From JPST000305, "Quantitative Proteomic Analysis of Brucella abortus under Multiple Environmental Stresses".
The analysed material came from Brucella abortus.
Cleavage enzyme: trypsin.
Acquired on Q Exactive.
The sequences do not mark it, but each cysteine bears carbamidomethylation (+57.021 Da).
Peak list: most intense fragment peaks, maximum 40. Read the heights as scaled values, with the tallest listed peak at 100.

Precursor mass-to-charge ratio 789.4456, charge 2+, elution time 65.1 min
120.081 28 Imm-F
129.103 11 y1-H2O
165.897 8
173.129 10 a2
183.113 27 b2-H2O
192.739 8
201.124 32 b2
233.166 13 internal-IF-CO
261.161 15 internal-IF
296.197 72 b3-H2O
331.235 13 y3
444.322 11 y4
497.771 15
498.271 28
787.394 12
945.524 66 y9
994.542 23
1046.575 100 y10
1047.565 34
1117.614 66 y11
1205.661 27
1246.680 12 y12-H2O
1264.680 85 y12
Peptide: VTIFATGSEVEIALK
Assignment confidence: confident
Elemental formula: C72H120N16O23
Monoisotopic mass: 1576.8712 Da
Precursor error: +3.4 ppm
Matched intensity: 78%
Cleavages seen: 7 of 14
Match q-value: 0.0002
Protein: Transketolase (tkt, Q57BF3)
Position in protein: 550-564
Taxon: Brucella abortus